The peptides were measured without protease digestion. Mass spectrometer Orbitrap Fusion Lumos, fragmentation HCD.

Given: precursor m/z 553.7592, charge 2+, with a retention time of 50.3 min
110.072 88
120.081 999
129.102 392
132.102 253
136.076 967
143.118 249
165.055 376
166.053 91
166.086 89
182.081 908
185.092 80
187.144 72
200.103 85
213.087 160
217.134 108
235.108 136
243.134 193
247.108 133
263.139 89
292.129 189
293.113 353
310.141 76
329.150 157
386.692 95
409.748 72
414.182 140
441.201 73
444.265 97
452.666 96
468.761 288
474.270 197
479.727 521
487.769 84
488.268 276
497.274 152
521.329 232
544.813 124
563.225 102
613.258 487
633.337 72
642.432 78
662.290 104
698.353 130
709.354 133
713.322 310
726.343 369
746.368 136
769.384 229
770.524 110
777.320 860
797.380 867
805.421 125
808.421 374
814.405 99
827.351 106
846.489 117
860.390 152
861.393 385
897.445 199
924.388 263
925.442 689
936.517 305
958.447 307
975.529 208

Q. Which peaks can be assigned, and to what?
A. 136.076: Y immonium, 182.081: y1+, 797.380: b7+, 925.442: b8+, 613.258: b5+, 726.343: b6+, 293.113: y2-NH3+, 769.384: a7+, 897.445: a8+, 292.129: y2-H2O+, 213.087: b2+, 698.353: a6+, 185.092: a2+, 310.141: y2+, 633.337: y5-NH3+

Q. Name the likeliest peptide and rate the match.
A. [-17.0265]-QTDERLAQY (0.99)

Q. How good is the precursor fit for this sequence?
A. The m/z calculates to 553.7593, so the error is -0.1 ppm.

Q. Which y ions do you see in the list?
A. y1 and y2.

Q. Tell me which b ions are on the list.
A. b2, b5, b6, b7 and b8.